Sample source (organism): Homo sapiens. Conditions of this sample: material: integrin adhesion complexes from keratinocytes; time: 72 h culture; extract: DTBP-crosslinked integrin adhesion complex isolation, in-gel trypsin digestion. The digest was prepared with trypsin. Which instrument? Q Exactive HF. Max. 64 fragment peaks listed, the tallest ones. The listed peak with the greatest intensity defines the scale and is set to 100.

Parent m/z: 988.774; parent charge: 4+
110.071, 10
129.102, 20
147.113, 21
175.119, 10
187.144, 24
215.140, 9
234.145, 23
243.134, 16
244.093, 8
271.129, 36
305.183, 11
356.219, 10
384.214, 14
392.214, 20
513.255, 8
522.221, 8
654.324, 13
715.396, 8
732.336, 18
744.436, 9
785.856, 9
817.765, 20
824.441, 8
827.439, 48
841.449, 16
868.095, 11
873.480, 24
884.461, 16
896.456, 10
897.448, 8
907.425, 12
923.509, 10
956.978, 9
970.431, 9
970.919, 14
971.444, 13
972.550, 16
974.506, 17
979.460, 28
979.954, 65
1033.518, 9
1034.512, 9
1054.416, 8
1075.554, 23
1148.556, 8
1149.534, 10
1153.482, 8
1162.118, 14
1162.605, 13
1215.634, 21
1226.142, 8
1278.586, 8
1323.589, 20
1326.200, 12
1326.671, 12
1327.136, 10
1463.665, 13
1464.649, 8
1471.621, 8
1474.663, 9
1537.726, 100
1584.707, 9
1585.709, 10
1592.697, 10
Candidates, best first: {"VTLNTVGHHHRPPPHQASVSGIQAELLTFPNSSPGLR": "60%"}
Measured neutral mass: 3951.067 Da
Peak labels: 110.071 -> immonium H; 175.119 -> y1; 817.765 -> b23³⁺; 827.439 -> y8; 841.449 -> b24³⁺; 884.461 -> b25³⁺; 896.456 -> b16-NH3²⁺; 974.506 -> y9; 1075.554 -> y10; 1162.118 -> b22²⁺; 1226.142 -> b23²⁺